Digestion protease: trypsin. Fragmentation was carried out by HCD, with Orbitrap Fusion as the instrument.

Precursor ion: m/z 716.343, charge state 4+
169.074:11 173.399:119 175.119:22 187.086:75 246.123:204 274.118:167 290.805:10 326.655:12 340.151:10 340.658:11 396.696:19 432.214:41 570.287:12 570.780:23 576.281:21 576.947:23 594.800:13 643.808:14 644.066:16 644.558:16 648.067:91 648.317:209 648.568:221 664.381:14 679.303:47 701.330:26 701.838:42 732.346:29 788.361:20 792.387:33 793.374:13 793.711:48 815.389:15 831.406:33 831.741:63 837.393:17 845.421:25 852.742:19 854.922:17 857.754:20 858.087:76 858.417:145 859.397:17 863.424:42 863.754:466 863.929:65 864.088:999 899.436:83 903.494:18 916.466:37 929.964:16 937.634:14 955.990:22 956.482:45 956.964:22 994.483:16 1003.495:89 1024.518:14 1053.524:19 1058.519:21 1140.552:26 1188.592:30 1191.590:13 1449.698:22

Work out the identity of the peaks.
mz,ion
175.119,y1
732.346,y5
845.421,y6
916.466,y7
1003.495,y8
1140.552,y9
570.780,y9 2+
701.330,y11 2+
815.389,y13 2+
863.929,y14 2+
576.281,y14 3+
899.436,y15 2+
955.990,y16 2+
1024.518,y17 2+
793.711,y20 3+
831.406,y21 3+
863.754,y22 3+
648.067,y22 4+
274.118,b2
788.361,b14 2+
854.922,y14-H2O 2+
246.123,a2
679.303,internal-PLC(cam)NGH
648.317,y22 4+ iso1
648.568,y22 4+ iso2
701.838,y11 2+ iso1
831.741,y21 3+ iso1
864.088,y22 3+ iso1

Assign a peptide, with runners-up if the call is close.
SWPLC(cam)NGHIAPLDNFHSAIEQYHR
Confidence: secure